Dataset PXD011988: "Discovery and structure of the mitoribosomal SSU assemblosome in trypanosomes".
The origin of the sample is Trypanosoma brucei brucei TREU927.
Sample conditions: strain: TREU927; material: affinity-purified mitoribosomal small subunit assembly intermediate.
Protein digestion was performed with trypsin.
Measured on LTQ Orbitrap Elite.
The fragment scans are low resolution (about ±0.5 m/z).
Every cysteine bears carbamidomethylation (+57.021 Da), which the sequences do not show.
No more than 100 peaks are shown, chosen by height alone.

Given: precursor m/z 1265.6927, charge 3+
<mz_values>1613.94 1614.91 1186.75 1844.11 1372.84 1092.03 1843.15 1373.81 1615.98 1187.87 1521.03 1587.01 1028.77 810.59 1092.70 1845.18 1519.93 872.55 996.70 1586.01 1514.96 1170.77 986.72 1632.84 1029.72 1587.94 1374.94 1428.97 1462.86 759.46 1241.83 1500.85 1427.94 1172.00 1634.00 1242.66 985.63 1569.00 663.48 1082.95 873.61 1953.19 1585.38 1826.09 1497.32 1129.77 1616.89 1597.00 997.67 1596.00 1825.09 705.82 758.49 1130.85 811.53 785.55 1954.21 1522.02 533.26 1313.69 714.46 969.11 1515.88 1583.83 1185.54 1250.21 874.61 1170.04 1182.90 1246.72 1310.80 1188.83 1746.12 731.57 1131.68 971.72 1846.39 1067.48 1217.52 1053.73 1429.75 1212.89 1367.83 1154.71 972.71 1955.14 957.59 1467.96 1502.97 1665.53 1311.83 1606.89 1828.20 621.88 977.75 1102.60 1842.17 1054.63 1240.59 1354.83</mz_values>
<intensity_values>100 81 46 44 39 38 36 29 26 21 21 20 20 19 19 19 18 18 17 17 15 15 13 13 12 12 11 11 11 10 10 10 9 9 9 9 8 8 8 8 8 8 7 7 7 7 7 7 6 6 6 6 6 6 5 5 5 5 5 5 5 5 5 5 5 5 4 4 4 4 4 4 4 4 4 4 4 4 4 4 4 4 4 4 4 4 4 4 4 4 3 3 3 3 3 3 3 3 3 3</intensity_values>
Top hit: RTFQPELLGQAWSVPNKPLLFWGTGVSAVQQALR
Reliability: 99%
Mods: none | Chemical formula: C176H272N48O46 | Calculated mass: 3794.0420 Da | Matched intensity: 61% | Bonds covered: 18 of 33 | Protein match: Kinteoplast poly(A) polymerase complex 1 subunit (Tb11.01.7510, Q381K1) | Observed mass: 3794.056 Da
Marked peaks: 1613.94 b(14) | 1614.91 b(14) 13C | 1186.75 y(12) | 1844.11 y(17) 13C | 1372.84 y(13) | 1092.03 y(20)++ | 1843.15 y(17) | 1373.81 y(13) 13C | 1187.87 y(12) 13C | 1521.03 y(14) 13C | 1028.77 y(10) | 1519.93 y(14) | 872.55 y(8) or b(7) | 1586.01 a(14) | 1514.96 b(13) | 1170.77 b(10) | 1632.84 y(15) | 1029.72 y(10) 13C | 759.46 b(6) | 1241.83 b(11) | 1427.94 b(12) | 1634.00 y(15) 13C | 1242.66 b(11) 13C | 985.63 b(8) | 1129.77 y(11) | 1597.00 b(14)-NH3 | 1596.00 b(14)-H2O | 1130.85 y(11) 13C | 785.55 y(7) | 533.26 b(4) | 1515.88 b(13) 13C | 1746.12 y(16) | 971.72 y(9) | 1502.97 y(14)-NH3 | 1354.83 y(13)-H2O